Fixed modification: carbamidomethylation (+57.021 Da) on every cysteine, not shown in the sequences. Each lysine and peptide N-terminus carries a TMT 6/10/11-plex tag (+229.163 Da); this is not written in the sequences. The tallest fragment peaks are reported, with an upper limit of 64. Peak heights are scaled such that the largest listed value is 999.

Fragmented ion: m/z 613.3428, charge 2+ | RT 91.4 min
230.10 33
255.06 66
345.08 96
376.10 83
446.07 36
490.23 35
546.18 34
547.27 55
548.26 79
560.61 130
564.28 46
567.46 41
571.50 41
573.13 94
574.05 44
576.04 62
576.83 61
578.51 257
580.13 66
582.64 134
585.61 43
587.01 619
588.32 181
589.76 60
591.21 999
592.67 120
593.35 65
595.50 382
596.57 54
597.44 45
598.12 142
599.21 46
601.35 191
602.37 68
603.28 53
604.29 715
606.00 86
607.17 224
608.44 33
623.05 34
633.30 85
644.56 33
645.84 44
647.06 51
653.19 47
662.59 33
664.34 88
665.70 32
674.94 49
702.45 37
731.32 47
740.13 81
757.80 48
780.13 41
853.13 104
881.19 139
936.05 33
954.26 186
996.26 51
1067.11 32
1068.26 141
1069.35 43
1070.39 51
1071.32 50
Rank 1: DTFFLTPR [99%]
PTMs: only the fixed ones
Error: +0.4 ppm
Share of listed intensity explained: 21%
Bond coverage: 6 of 7
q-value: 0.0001
Protein match: N-acetyl-beta-glucosaminyl-glycoprotein 4-beta-N-acetylgalactosaminyltransferase 1 (B4galnt4, Q766D5)
Location: 325-332
Stretches of unproven order: P7-R8
Peak labels:
230.10 33 ?
255.06 66 ?
345.08 96 b1+
376.10 83 ?
446.07 36 b2+
490.23 35 ?
546.18 34 ?
547.27 55 ?
548.26 79 ?
560.61 130 ?
564.28 46 ?
567.46 41 ?
571.50 41 ?
573.13 94 ?
574.05 44 ?
576.04 62 ?
576.83 61 ?
578.51 257 ?
580.13 66 ?
582.64 134 ?
585.61 43 ?
587.01 619 ?
588.32 181 ?
589.76 60 ?
591.21 999 ?
592.67 120 ?
593.35 65 ?
595.50 382 ?
596.57 54 ?
597.44 45 ?
598.12 142 ?
599.21 46 ?
601.35 191 ?
602.37 68 ?
603.28 53 ?
604.29 715 precursor-H2O++
606.00 86 ?
607.17 224 ?
608.44 33 ?
623.05 34 ?
633.30 85 y5+
644.56 33 ?
645.84 44 ?
647.06 51 ?
653.19 47 ?
662.59 33 ?
664.34 88 ?
665.70 32 ?
674.94 49 ?
702.45 37 ?
731.32 47 ?
740.13 81 b4+
757.80 48 ?
780.13 41 y6+
853.13 104 b5+
881.19 139 y7+
936.05 33 ?
954.26 186 b6+
996.26 51 ?
1067.11 32 ?
1068.26 141 ?
1069.35 43 ?
1070.39 51 ?
1071.32 50 ?

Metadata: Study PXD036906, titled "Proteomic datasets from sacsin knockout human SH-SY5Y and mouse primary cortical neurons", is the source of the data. The sample originates from Mus musculus. For digestion, trypsin was used. The data were collected using CID fragmentation. Fragments were measured at unit resolution, so match them within 0.5 m/z.